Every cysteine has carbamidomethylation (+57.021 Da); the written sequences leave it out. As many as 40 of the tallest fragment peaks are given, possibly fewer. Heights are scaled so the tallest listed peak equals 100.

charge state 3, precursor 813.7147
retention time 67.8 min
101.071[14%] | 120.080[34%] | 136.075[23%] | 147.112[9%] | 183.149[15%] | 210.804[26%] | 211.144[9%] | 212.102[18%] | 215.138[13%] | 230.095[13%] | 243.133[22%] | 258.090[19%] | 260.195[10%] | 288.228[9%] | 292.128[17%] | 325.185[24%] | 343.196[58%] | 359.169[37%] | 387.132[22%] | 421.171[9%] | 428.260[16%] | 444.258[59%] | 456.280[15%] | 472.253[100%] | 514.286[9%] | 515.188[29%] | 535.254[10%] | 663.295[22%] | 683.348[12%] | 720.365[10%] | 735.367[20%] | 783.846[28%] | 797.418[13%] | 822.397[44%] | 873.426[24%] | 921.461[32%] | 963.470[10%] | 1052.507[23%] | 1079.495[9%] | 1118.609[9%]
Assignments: 147.112 y1; 260.195 y2; 535.254 y4; 735.367 y6; 822.397 y7; 921.461 y8; 1052.507 y9; 783.846 y13^2; 243.133 b2; 663.295 b5; 873.426 b7; 215.138 a2; 387.132 internal-PCE; 421.171 internal-EYQ; 515.188 internal-PCEQ; 101.071 immonium Q; 136.075 immonium Y
Assignment: LEYQEPIPCEQMVSSLCDLK
How sure: confident
Monoisotopic mass: 2438.1168 Da
Mass error: +2.3 ppm
Intensity explained: 40%
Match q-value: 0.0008
Protein: Proteasome subunit alpha type (LOC116295882, A0A6P8HWG9)
Neutral mass: 2438.122 Da
Peptide ends: one end was not made by the enzyme
Residues the ladder does not order: L1-E2, Y3-E5, P6-I7, P8-Q11, S15-L16, C17-D18

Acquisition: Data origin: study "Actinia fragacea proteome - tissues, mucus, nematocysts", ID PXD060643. Sample species: Actinia fragacea. Sample details: extract: SDT buffer protein extract, trypsin digest. Proteolytic enzyme: trypsin. Fragment spectra were generated by HCD and measured on Q Exactive HF.